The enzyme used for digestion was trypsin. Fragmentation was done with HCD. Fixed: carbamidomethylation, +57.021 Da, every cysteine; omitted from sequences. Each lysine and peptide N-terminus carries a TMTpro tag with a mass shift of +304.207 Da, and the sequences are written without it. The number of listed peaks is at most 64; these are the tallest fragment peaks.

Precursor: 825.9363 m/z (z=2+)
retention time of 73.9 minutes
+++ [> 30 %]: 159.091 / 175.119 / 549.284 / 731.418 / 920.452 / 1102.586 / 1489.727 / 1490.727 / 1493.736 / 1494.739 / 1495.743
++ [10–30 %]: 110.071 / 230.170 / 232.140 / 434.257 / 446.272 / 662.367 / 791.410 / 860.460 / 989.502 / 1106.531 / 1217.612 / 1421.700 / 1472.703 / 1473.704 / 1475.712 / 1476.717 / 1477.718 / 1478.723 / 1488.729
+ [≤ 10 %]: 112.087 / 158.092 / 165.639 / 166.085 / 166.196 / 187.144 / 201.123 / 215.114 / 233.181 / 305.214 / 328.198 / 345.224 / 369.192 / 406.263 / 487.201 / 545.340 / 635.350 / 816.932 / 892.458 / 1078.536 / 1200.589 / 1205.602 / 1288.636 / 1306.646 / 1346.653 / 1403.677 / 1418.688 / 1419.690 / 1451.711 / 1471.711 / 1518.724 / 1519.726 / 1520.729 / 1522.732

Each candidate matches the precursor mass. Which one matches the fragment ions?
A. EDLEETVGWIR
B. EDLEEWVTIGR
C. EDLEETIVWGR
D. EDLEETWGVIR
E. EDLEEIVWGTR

Choice B, EDLEEWVTIGR. Matching the b and y ions to the spectrum gives 11 for A, 18 for B, 12 for C, 11 for D and 11 for E.

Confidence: 99%
Peak identities:
y9+: 1102.586
b5+: 920.452
y6+: 731.418
W immonium: 159.091
y1+: 175.119
b2+: 549.284
y7+: 860.460
y10+: 1217.612
b4+: 791.410
b6+: 1106.531
y4+: 446.272
b1+: 434.257
b3+: 662.367
y2+: 232.140
y8+: 989.502
y2-NH3+: 215.114
y3+: 345.224
y5+: 545.340
y1-NH3+: 158.092
b7+: 1205.602
a6+: 1078.536
R-NH3 immonium: 112.087
y10-NH3+: 1200.589
b8-H2O+: 1288.636
a5+: 892.458
cleaved tag: 305.214
prec-H2O++: 816.932
y3-NH3+: 328.198
b8+: 1306.646
a1+: 406.263
DLEE internal: 487.201
VT internal: 201.123